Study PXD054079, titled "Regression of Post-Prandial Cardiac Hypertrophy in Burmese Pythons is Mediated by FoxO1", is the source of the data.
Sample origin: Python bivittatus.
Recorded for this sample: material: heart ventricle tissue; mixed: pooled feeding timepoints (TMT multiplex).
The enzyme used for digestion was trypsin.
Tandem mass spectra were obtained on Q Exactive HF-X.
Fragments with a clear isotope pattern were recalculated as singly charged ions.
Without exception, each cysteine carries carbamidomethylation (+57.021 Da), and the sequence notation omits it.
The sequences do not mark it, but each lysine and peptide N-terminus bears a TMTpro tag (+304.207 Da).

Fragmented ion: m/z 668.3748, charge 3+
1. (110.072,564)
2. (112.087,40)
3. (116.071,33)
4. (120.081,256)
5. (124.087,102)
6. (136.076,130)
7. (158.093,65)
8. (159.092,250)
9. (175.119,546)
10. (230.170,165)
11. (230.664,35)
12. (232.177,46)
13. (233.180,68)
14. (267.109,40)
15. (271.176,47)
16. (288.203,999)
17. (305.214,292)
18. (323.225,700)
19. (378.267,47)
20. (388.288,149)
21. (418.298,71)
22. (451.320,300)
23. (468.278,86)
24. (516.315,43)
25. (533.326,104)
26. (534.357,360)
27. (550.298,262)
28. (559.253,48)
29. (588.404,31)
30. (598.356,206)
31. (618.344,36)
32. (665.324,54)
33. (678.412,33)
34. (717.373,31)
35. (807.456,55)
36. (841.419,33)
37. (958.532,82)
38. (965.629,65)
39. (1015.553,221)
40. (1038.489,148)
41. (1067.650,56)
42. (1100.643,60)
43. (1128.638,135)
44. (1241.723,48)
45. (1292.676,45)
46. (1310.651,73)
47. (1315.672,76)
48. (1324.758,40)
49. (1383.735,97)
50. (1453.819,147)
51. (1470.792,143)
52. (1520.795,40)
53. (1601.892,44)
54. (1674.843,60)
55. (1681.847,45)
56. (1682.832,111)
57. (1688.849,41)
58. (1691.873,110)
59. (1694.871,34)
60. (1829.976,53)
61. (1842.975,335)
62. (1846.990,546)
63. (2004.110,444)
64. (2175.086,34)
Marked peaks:
175.119	y1
305.214	intact tag
550.298	y4
120.081	imm F
1038.489	y8
1453.819	b7
1470.792	y9
533.326	b2
418.298	b1
965.629	b3
158.093	y1-NH3
665.324	y5
112.087	imm R-NH3
Ranking:
- LDKPFEDFIDR (moderate)
- LDKPFEDFDIR (very low)
The order of two neighbouring residues is in doubt.